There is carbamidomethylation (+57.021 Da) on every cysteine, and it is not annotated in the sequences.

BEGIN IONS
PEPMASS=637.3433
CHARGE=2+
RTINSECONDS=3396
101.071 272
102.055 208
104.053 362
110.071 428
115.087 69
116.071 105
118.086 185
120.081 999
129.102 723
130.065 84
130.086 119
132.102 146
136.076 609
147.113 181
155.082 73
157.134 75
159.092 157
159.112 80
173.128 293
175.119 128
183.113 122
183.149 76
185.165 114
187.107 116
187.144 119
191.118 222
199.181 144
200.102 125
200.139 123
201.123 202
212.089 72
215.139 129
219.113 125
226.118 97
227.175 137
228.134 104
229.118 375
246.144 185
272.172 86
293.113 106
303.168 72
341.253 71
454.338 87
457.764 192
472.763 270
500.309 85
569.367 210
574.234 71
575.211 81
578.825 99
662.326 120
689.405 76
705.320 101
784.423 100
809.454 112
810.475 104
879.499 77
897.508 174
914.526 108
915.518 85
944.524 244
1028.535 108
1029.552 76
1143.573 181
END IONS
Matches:
#1 KIVLDPSGSMNI (99%)
Modifications: none; Mass error: -2.1 ppm; Matched intensity: 19%; Backbone bonds with an ion: 7 of 11; Source protein: Complement factor B (CFB, P00751); Taxon: Homo sapiens; Order not shown by the fragments: K1-V3, P6-G8
Peak assignments: 132.102 = y1, 246.144 = y2, 705.320 = y7, 341.253 = b3, 454.338 = b4, 569.367 = b5, 810.475 = b8, 897.508 = b9, 1028.535 = b10, 228.134 = y2-H2O, 229.118 = y2-NH3, 879.499 = b9-H2O, 104.053 = immonium M

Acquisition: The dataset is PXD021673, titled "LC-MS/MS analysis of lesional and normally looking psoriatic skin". Sample organism: Homo sapiens. Punch biopsies homogenised in liquid nitrogen, SDC lysis with TCEP/chloroacetamide, trypsin digestion, SDB-RPS StageTip cleanup; nano-LC on C18 column (55 min gradient), Q Exactive Plus DDA with HCD, label-free MaxQuant quantification. The sample: material: healthy skin; clinical group: healthy volunteer. Protease for the digest: trypsin. Fragmentation = HCD.